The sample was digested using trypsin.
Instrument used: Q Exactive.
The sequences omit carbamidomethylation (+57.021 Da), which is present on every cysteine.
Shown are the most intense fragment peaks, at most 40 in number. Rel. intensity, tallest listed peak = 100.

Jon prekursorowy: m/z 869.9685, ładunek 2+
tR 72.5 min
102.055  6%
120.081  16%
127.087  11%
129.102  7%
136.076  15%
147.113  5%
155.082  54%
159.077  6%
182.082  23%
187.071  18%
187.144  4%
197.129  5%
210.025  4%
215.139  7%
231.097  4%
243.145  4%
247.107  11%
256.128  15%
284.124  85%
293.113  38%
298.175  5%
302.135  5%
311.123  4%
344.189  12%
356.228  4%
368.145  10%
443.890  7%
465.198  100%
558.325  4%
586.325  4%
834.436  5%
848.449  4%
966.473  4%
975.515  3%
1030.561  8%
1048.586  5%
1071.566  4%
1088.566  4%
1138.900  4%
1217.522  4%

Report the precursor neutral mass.
Mass (neutral) 1737.922 Da, computed as (m/z − 1.00728) × 2.

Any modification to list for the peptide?
No, none.

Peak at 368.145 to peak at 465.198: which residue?
Measured gap 97.053 versus residue mass 97.053: a match to proline (P).

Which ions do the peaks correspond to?
y1 (182.082) | y2 (311.123) | y3 (368.145) | y4 (465.198) | b2 (243.145) | b3 (344.189) | b5 (586.325) | b7 (834.436) | y2-H2O (293.113) | b9-H2O (1030.561) | a5 (558.325) | internal-PG-CO (127.087) | internal-PG (155.082) | internal-GE-CO (159.077) | internal-GE (187.071) | internal-TI-CO (187.144) | internal-TI-H2O (197.129) | internal-TI (215.139) | internal-TE (231.097) | internal-PGE (284.124) | imm. E (102.055) | imm. F (120.081) | imm. Y (136.076)

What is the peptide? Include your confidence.
NKTEIFTITLLPGEY
Conf.: secure